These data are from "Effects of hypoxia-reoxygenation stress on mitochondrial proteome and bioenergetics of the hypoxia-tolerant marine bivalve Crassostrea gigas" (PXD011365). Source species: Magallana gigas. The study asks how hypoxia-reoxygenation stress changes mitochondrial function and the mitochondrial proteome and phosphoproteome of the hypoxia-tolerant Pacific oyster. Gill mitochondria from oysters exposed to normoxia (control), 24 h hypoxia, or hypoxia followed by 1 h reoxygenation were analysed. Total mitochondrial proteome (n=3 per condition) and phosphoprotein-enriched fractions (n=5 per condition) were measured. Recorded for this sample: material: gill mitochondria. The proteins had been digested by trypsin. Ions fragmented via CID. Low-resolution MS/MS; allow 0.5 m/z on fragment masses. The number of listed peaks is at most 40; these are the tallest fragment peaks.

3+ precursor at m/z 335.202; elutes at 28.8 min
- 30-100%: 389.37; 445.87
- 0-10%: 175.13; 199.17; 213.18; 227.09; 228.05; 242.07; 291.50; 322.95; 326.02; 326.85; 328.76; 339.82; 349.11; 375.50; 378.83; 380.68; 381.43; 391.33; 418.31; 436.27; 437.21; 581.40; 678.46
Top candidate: ILVPYKDR
Conf.: almost certain
PTMs: none; Molecular formula: C47H78N12O12; Monoisotopic mass: 1002.5862 Da; Matched intensity: 80%; Backbone bonds with an ion: 3 of 7; Species: Magallana gigas; Observed mass: 1002.584 Da; Order taken from the database: P4-R8
Peak annotations:
678.46,y5
339.82,y5++
389.37,y6++
445.87,y7++
199.17,a2